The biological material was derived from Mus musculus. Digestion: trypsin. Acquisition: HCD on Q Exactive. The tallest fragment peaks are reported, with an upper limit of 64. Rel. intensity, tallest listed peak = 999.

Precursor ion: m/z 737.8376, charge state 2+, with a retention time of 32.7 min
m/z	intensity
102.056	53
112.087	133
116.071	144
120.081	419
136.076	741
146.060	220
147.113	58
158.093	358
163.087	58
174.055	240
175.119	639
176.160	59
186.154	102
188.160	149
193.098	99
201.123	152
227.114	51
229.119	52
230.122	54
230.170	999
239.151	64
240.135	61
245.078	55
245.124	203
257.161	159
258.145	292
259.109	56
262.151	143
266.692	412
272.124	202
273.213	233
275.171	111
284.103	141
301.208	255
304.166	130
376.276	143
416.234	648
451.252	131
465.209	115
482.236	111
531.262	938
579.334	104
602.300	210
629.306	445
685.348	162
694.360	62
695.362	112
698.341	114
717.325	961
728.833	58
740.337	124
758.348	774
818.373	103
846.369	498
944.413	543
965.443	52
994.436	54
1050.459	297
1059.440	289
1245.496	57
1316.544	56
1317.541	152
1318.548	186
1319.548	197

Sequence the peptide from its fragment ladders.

Taking the precursor at m/z 737.8376 with its charge of 2+, we get a neutral mass of 1473.661 Da.

In the y series, reading runs from the C-terminus and begins at water plus a proton (19.018):
y1 175.119: +156.101 = R
y2 262.151: +87.032 = S
y4 482.236: +220.085 = a mass that would fit G + Y
y5 629.306: +147.070 = F
y6 758.348: +129.042 = E
y ion 944.413: +186.065 = a mass that would fit W, or A + D, or E + G
y ion 1059.440: +115.027 = D
MH+ minus the last y ion: 415.23 = a mass that would fit W, or A + D, or E + G, after taking off the terminal +229.16

b fragments, read from the N-terminus, starting with one proton (1.007):
b1 301.208: +300.201 = A with the terminal +229.16
b2 416.234: +115.026 = D
b3 531.262: +115.028 = D
b4 602.300: +71.038 = A
b5 717.325: +115.025 = D
b6 846.369: +129.044 = E
b8 1050.459: +204.090 = a mass that would fit F + G
MH+ - H2O - last b ion: 406.20 = a gap (residues unknown)

Between the cleavages of b 1050.459 and y 482.236, by the precursor mass: 57.02 = G
Between the cleavages of b 1050.459 and y 262.151, by the precursor mass: 163.07 = Y

The peptide assignment is [TMT6plex]-ADDADEFGYSR, for which the calculated mass is 1473.657 Da.

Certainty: 99%
Peak assignments:
175.119,y1
262.151,y2
482.236,y4
629.306,y5
758.348,y6
944.413,y8
1059.440,y9
301.208,b1
416.234,b2
531.262,b3
602.300,b4
717.325,b5
846.369,b6
1050.459,b8
158.093,y1-17
245.124,y2-17
465.209,y4-17
740.337,y6-18
273.213,a1
818.373,a6
728.833,p-18^2
245.078,int. DE
102.056,E immonium
112.087,R-17 immonium
120.081,F immonium
136.076,Y immonium
230.170,intact tag